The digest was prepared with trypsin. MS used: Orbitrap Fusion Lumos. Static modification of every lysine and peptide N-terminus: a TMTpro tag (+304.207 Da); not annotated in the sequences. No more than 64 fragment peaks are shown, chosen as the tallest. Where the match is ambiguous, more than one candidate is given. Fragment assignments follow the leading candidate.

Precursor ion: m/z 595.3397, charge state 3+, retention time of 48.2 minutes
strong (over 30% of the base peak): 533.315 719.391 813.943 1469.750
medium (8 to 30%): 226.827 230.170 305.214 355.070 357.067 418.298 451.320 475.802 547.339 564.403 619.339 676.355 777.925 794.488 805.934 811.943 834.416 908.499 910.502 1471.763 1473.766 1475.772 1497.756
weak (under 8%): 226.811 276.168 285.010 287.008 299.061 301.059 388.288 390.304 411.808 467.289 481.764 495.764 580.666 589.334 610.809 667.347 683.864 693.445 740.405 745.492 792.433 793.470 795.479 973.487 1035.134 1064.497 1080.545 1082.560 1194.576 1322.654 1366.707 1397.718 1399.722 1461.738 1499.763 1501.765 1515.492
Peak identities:
451.320  y1 +K
564.403  y2 +L
693.445  y3 +E
794.488  y4 +T
475.802  y5 2+ +R
533.315  y6 2+ +D
619.339  y8 2+ +GD
1366.707  y9 +E
683.864  y9 2+
418.298  b1 +I
547.339  b2 +E
719.391  b4 +GD
834.416  b5 +D
495.764  b6 2+ +R
610.809  b8 2+ +TE
667.347  b9 2+ +L
467.289  y5-NH3 2+
973.487  b6-NH3
390.304  a1
589.334  precursor-H2O 3+
305.214  whole tag
Best hit: IEGDDRTELK
Probability correct: 0.99
PTMs: only the fixed ones
Intensity explained: 38%
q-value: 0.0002